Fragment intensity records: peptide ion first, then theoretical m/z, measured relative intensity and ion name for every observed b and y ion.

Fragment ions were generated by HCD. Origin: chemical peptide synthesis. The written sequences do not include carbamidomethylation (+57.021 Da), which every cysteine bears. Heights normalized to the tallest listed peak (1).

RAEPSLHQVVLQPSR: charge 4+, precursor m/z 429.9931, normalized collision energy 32
460.241 ... 1.00 = b8++
509.775 ... 0.72 = b9++
359.204 ... 0.62 = y3
559.309 ... 0.26 = b10++
396.212 ... 0.21 = b7++
175.119 ... 0.13 = y1
791.416 ... 0.12 = b7
654.357 ... 0.10 = b6
487.262 ... 0.08 = y4
180.106 ... 0.07 = y3++
262.151 ... 0.07 = y2
600.346 ... 0.05 = y5
357.188 ... 0.04 = b3
615.851 ... 0.02 = b11++

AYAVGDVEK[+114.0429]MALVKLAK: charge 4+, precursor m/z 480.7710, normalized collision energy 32
758.432 ... 1.00 = y13++
235.108 ... 0.53 = b2
742.519 ... 0.29 = y7
873.559 ... 0.28 = y8
459.329 ... 0.23 = y4
729.921 ... 0.19 = y12++
331.234 ... 0.18 = y3
671.481 ... 0.18 = y6
672.408 ... 0.17 = y11++
622.873 ... 0.16 = y10++
147.113 ... 0.15 = y1
218.150 ... 0.15 = y2
306.145 ... 0.14 = b3
807.966 ... 0.13 = y14++
558.397 ... 0.12 = y5
558.352 ... 0.11 = y9++
1115.697 ... 0.09 = y9
505.957 ... 0.05 = y13+++
538.980 ... 0.05 = y14+++
437.283 ... 0.04 = y8++
448.607 ... 0.04 = y11+++
843.485 ... 0.04 = y15++
1244.740 ... 0.04 = y10
371.763 ... 0.03 = y7++
486.950 ... 0.03 = y12+++
336.244 ... 0.02 = y6++
625.298 ... 0.02 = b11++
279.702 ... 0.01 = y5++
405.213 ... 0.01 = b4

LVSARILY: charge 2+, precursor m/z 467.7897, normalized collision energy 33
722.420 ... 1.00 = y6
821.488 ... 0.15 = y7
182.081 ... 0.10 = y1
213.160 ... 0.09 = b2
635.388 ... 0.05 = y5
640.414 ... 0.05 = b6
753.498 ... 0.05 = b7
527.330 ... 0.03 = b5
295.165 ... 0.02 = y2
564.350 ... 0.01 = y4